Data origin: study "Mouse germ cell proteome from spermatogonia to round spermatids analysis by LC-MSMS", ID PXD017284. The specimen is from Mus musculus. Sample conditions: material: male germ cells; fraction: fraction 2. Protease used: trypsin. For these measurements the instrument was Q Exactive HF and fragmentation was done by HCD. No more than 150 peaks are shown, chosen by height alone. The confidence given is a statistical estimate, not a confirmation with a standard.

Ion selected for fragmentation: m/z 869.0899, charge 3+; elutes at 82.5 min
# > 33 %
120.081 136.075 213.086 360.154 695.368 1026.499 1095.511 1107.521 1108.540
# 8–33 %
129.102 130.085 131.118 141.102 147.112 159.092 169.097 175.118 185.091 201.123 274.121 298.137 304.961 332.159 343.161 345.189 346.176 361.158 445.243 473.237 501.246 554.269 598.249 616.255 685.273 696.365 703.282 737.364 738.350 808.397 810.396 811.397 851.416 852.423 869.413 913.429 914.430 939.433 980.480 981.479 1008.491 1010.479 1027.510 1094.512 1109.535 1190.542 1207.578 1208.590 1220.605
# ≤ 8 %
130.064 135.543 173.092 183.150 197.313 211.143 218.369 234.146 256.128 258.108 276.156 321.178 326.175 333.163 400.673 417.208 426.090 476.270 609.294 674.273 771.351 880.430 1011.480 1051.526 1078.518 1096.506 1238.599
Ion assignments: 147.11: y1 +K, 234.15: y2 +S, 321.18: y3 +S, 695.37: y7, 810.40: y8 +N[Deamidated], 939.43: y9 +E, 1010.48: y10 +A, 1107.52: y11 +P, 554.27: y11(2+), 1220.61: y12 +L, 185.09: b2 +SP, 256.13: b3 +A, 343.16: b4 +S, 616.26: b7 +ESG, 703.28: b8 +S, 913.43: b10 +PL, 1026.50: b11 +L, 1238.60: b13 +PD, 129.10: y1-H2O, 130.09: y1-NH3, 598.25: b7-H2O, 685.27: b8-H2O, 1008.49: b11-H2O, 298.14: internal-PAE, 360.15: internal-PDF, 473.24: internal-LPDF, 120.08: F immonium, 361.16: internal-PDF 13C, 811.40: y8 13C, 914.43: b10 13C, 1011.48: y10 13C, 1027.51: b11 13C
Peptide: SPASESGSPLLPDFLPAEN[Deamidated]GGFLSSK (near certain)
PTMs: deamidation on N19; Elemental formula: C116H177N27O41; Mass error: -4.5 ppm; Matched intensity: 45%; Backbone bonds with an ion: 17 of 25; From protein: Bridge-like lipid transfer protein family member 3B (Bltp3b, A2RSJ4); Protein's organism: Mus musculus; Observed mass: 2604.248 Da